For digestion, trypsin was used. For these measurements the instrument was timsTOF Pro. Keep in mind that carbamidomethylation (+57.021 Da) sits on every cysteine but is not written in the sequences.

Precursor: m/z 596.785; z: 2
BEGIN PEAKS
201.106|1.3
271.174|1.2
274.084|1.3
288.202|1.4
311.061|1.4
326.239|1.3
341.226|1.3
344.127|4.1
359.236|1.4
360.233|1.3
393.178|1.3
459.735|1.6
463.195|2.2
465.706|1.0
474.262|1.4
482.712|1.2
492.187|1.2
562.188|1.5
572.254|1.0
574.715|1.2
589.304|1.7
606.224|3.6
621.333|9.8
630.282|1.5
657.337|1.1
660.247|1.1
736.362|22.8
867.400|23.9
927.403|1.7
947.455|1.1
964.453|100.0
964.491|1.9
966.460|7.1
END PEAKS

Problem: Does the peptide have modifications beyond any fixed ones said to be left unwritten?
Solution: Negative.

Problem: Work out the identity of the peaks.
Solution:
y2-NH3 271.174
y2 288.202
y3-H2O 341.226
int. PMD 344.127
y3 359.236
y4 474.262
int. PMDFD 606.224
y5 621.333
y6 736.362
y7 867.400
y8 964.453

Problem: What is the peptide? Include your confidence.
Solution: DLPMDFDALR (confident, 99%)

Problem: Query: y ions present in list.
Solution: y2, y3, y4, y5, y6, y7 and y8.

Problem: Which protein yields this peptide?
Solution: NADH-quinone oxidoreductase subunit F (nuoF, A0A0H3C9B9), residues 304 to 313.